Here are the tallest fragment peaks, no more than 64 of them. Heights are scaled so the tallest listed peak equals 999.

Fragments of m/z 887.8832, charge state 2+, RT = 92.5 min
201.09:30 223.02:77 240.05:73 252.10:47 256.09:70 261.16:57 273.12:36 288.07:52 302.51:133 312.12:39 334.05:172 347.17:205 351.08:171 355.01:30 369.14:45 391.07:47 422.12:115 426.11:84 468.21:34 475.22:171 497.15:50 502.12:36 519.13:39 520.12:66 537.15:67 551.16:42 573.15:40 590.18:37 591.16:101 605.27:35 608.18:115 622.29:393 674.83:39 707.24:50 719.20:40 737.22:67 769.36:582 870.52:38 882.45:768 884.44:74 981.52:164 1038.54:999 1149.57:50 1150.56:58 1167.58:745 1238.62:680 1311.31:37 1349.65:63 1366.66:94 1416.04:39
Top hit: GEC(cys)QAEGVLFFQGDR
Certainty: good, 85%
Modifications: cysteinylation on C3
Formula: C74H111N21O26S2
Monoisotopic mass: 1773.7451 Da
Precursor error: +3.8 ppm
Cleavages seen: 10 of 14
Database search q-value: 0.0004
Protein match: Hemopexin (HPX, P02790)
Position in protein: 152-166
Identified fragments:
internal AE: 201.09
internal LF: 261.16
y2-NH3: 273.12
y3: 347.17
internal C(cys)Q: 351.08
b3-H2O: 391.07
internal C(cys)QA: 422.12
y4: 475.22
b4-H2O: 519.13
b4-NH3: 520.12
b4: 537.15
internal EC(cys)QA: 551.16
b5-NH3: 591.16
y5-NH3: 605.27
b5: 608.18
y5: 622.29
y12-H2O²⁺: 674.83
b6-H2O: 719.20
b6: 737.22
y6: 769.36
y7: 882.45
y8: 981.52
y9: 1038.54
y10-H2O: 1149.57
y10-NH3: 1150.56
y10: 1167.58
y11: 1238.62
y12-NH3: 1349.65
y12: 1366.66

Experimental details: The sample was taken from Homo sapiens. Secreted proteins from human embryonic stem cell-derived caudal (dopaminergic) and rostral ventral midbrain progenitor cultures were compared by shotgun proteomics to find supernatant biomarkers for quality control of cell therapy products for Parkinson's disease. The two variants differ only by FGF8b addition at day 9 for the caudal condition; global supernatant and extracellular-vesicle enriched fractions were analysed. The sample: method: label-free LC-MS/MS, Q Exactive HF-X. The proteins underwent trypsin digestion. Fragmentation: HCD.